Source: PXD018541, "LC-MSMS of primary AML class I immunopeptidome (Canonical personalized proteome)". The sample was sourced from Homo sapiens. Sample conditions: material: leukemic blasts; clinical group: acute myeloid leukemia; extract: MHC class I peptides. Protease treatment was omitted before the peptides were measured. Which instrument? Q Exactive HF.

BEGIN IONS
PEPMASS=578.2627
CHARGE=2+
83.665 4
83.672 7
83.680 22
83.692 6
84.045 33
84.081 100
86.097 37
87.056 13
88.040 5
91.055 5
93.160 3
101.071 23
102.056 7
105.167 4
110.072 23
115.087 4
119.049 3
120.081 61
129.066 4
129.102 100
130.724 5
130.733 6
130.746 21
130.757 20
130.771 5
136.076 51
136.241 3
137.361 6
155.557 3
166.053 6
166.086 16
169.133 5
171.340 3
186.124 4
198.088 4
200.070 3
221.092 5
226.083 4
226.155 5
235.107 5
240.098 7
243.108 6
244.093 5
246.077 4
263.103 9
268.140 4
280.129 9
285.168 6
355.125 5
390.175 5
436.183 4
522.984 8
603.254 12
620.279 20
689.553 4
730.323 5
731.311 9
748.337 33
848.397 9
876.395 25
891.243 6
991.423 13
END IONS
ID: QRDGYQQNF [high, 99%]
PTMs: none
Precursor error: +0.3 ppm
Protein match: Caprin-1 (CAPRIN1, Q14444)
Location: 666-674
Taxon: Homo sapiens
Observed mass: 1154.511 Da
Stretches of unproven order: Q1-R2, D3-Y5
Assignments: 84.045 = imm(Q-NH3) | 87.056 = imm(N) | 88.040 = imm(D) | 101.071 = a1 | 120.081 = imm(F) | 136.076 = imm(Y) | 166.086 = y1 | 263.103 = y2-NH3 | 268.140 = b2-NH3 | 280.129 = y2 | 285.168 = b2 | 390.175 = y3-H2O | 603.254 = b5-NH3 | 620.279 = b5 | 730.323 = b6-H2O | 731.311 = b6-NH3 | 748.337 = b6 | 848.397 = a7 | 876.395 = b7